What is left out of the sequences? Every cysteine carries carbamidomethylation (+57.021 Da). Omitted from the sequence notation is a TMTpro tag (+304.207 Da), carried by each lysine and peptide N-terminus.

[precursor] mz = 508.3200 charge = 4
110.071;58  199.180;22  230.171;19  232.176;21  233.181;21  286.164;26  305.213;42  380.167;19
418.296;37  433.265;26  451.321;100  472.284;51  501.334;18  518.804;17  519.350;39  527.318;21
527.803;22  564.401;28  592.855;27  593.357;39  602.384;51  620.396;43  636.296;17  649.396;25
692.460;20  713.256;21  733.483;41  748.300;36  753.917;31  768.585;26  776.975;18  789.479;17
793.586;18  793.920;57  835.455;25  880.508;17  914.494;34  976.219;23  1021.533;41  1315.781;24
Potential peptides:
  LTTLLLQHNQIK - very strong
Modified residues: only the fixed ones
Theoretical neutral mass: 2029.2545 Da
Precursor error: -1.8 ppm
Protein match: Leucine-rich repeat-containing protein 17 (LRRC17, Q8N6Y2)
Taxon: Homo sapiens
Marked peaks: 451.321 [y1], 564.401 [y2], 692.460 [y3], 472.284 [y5^2], 592.855 [y7^2], 649.396 [y8^2], 433.265 [y8^3], 418.296 [b1], 620.396 [b3], 789.479 [y4-NH3], 527.803 [y6-NH3^2], 501.334 [b2-H2O], 602.384 [b3-H2O], 380.167 [int. QHN], 110.071 [immonium H], 305.213 [whole tag], 593.357 [y7^2+i]

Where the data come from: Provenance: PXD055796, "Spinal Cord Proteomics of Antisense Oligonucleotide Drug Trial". Taxon: Homo sapiens. Experimental condition: run type: fraction series; material: spinal cord tissue; extract: high-pH reversed-phase peptide fraction; fraction: 49. For digestion, trypsin was used. The instrument was Orbitrap Astral, and the fragmentation method was HCD.